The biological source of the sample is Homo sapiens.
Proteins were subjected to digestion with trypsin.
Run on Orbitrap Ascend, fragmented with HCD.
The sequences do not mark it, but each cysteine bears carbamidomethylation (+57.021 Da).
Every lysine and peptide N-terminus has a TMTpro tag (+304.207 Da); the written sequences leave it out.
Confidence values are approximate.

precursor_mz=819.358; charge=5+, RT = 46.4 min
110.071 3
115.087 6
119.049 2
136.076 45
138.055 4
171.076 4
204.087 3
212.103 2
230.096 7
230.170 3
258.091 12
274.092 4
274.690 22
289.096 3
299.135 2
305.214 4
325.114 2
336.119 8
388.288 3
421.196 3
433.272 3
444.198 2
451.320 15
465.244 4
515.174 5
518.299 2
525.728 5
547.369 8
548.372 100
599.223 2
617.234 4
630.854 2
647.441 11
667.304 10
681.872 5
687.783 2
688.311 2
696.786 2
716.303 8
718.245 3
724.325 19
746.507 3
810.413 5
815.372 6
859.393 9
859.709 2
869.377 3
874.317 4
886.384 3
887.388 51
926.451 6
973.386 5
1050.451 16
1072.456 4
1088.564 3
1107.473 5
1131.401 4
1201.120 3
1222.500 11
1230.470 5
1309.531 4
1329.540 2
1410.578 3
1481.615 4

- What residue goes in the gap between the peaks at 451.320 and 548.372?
  It works out to 97.052, which fits proline (P) (residue mass 97.053).

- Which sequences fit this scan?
  CSDGYYGDSTAGTSSDCQPCPCPGGSSCAVVPK (prob. 99%)

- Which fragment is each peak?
  548.372 y2 | 887.388 b5 | 136.076 imm. Y | 274.690 y2(2+) | 724.325 b4 | 1050.451 b6 | 451.320 y1 | 258.091 internal PC | 1222.500 b8 | 647.441 y3 | 667.304 b3 | 859.393 a5 | 336.119 internal DGY | 230.096 internal PC-28 | 1107.473 b7 | 515.174 internal PCPC | 810.413 y13(2+) | 681.872 y11(2+) | 465.244 b1 | 1481.615 b11 | 305.214 tag ion | 1309.531 b9 | 289.096 internal CQ | 1410.578 b10 | 869.377 b5-18 | 746.507 y4 | 299.135 internal PGGS | 212.103 internal PGG

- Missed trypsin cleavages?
  Count: 0.